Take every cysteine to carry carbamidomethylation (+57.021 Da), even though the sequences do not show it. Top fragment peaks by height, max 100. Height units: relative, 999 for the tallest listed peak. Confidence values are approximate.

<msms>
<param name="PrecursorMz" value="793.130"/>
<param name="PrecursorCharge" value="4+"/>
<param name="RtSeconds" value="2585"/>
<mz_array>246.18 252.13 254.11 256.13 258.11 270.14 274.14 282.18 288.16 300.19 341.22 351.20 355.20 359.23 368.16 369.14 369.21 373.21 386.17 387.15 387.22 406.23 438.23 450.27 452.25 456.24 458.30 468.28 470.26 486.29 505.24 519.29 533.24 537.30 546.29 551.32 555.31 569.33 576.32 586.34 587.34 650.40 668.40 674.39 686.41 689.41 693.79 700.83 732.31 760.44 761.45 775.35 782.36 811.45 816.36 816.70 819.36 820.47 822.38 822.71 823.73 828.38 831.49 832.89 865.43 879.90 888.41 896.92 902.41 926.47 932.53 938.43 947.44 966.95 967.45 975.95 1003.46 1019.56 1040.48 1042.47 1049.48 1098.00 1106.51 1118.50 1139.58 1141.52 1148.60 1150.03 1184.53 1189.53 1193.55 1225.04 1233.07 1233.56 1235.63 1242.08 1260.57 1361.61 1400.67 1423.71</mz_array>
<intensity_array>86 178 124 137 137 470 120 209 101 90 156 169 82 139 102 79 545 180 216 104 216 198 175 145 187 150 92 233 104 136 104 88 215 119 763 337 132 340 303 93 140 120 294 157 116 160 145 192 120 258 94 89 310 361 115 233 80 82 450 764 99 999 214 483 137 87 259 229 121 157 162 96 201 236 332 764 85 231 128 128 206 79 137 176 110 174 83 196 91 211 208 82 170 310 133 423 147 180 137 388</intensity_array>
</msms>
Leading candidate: LSSVVTVPSSNFGTQTYTCNVDHKPSNTK with an M+1 precursor (90%)
Mods: only the fixed ones; Theoretical neutral mass: 3167.5193 Da; Explained intensity: 57%; Bonds covered: 20 of 28; From protein: Immunoglobulin heavy constant gamma 2 (IGHG2, P01859); Organism: Homo sapiens; Residues whose order the peaks leave open: L1-S3, T18-C19, N20-V21, P25-K29
Assigned peaks:
mz,ion
828.38,y22³⁺
975.95,y17²⁺
546.29,y5
369.21,b4-H2O
832.89,y14²⁺
270.14,b3-H2O
1242.08,y22²⁺
811.45,y7
569.33,b6-H2O
967.45,y17-NH3²⁺
782.36,y13²⁺
1233.56,y22-NH3²⁺
668.40,b7-H2O
888.41,y15-NH3²⁺
966.95,y17-H2O²⁺
468.28,b5-H2O
896.92,y15²⁺
386.17,int(PSSN)
387.22,b4
533.24,int(PSSNF)
1193.55,y21²⁺
1049.48,y18²⁺
947.44,y16²⁺
406.23,y7²⁺
1150.03,y20²⁺
700.83,y12²⁺
373.21,int(SSVV)
1141.52,y20-NH3²⁺
1233.07,y22-H2O²⁺
674.39,y6
926.47,y8
587.34,b6
359.23,a4
1106.51,y19²⁺
256.13,int(SSV-H2O)
1400.67,y12
486.29,b5
1040.48,y18-H2O²⁺
274.14,int(SSV)
686.41,b7
1139.58,y10
288.16,b3
938.43,y16-H2O²⁺
458.30,a5
1184.53,y21-H2O²⁺
1098.00,y19-NH3²⁺

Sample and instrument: The sample was obtained from Homo sapiens. Sample conditions: material: serum antibodies; clinical group: pemphigus; extract: desmoglein affinity column unbound fraction; method: LC-MS/MS, Q Exactive Plus. These are HCD spectra.